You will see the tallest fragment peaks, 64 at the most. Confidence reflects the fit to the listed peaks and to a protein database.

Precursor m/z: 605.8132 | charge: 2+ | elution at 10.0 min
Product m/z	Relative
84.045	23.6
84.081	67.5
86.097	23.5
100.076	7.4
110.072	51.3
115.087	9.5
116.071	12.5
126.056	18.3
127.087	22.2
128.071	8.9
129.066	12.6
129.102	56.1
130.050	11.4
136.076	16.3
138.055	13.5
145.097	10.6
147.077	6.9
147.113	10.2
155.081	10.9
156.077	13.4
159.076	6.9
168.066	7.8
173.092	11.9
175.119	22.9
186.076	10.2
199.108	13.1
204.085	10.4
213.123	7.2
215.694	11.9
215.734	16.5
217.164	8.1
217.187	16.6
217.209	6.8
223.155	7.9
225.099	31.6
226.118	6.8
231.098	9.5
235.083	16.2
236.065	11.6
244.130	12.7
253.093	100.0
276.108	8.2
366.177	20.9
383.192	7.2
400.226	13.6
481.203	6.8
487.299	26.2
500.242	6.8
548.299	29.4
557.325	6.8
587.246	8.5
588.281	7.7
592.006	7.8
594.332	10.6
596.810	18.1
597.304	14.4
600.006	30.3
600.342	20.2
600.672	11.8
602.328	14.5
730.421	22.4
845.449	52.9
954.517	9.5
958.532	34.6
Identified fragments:
Imm-Q-NH3: 84.045
Imm-K-NH3: 84.081
Imm-L/I: 86.097
Imm-H: 110.072
y_1+: 175.119
a_2+: 225.099
b_2-H2O+: 235.083
DK internal: 244.130
b_2+: 253.093
b_3+: 366.177
b_4+: 481.203
y_4+: 487.299
y_9++: 548.299
parent-H2O++: 596.810
parent-NH3++: 597.304
y_5+: 602.328
y_6+: 730.421
y_7+: 845.449
y_8+: 958.532
First choice: DHIDKDAQIR (confident)
Chemical formula: C50H83N17O18 | Calculated monoisotopic mass: 1209.6102 Da | Explained intensity: 52% | Protein match: Uncharacterized protein (HERILL_LOCUS5467, A0A7R8ULW8) | Species: Hermetia illucens

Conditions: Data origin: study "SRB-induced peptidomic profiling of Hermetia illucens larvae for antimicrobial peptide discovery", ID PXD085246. Derived from Hermetia illucens. Experimental condition: material: whole larvae; time: fifth-instar larvae, 24 h after challenge; treatment: untreated control; extract: 8 M urea lysate, ultrafiltration filtrate (peptides). Peptides analyzed as is, no protease digest. Acquired on Q Exactive HF-X with HCD.